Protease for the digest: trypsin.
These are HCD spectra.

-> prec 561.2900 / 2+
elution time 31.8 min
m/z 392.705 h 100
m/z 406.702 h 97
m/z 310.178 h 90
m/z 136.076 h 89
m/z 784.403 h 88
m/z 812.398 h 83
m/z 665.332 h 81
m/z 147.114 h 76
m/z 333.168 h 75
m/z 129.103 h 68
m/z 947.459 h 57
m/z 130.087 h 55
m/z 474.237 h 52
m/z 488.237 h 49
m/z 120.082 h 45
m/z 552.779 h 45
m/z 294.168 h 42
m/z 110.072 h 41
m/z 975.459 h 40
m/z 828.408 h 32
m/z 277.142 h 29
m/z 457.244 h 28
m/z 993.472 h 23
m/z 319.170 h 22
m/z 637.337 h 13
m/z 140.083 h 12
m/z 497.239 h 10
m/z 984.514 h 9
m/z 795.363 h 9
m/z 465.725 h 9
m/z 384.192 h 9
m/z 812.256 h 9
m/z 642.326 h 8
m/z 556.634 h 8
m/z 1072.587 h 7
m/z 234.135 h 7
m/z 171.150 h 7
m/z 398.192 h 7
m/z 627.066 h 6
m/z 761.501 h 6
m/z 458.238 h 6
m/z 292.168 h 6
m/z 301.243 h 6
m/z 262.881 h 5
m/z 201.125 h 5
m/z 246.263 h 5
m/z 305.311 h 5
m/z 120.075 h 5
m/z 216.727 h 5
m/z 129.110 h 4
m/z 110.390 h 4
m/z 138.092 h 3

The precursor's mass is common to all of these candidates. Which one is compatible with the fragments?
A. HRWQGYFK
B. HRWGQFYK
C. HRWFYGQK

The peptide is HRWGQFYK (B).

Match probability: 0.99
Peaks accounted for: 147.11 [y1 +K]; 310.18 [y2 +Y]; 457.24 [y3 +F]; 642.33 [y5 +GQ]; 828.41 [y6 +W]; 984.51 [y7 +R]; 294.17 [b2 +HR]; 665.33 [b5 +WGQ]; 333.17 [b5^2+]; 812.40 [b6 +F]; 406.70 [b6^2+]; 975.46 [b7 +Y]; 488.24 [b7^2+]; 129.10 [y1-H2O]; 130.09 [y1-NH3]; 292.17 [y2-H2O]; 277.14 [b2-NH3]; 795.36 [b6-NH3]; 398.19 [b6-NH3^2+]; 637.34 [a5]; 784.40 [a6]; 552.78 [prec-NH3^2+]; 110.07 [H immonium]; 120.08 [F immonium]; 136.08 [Y immonium]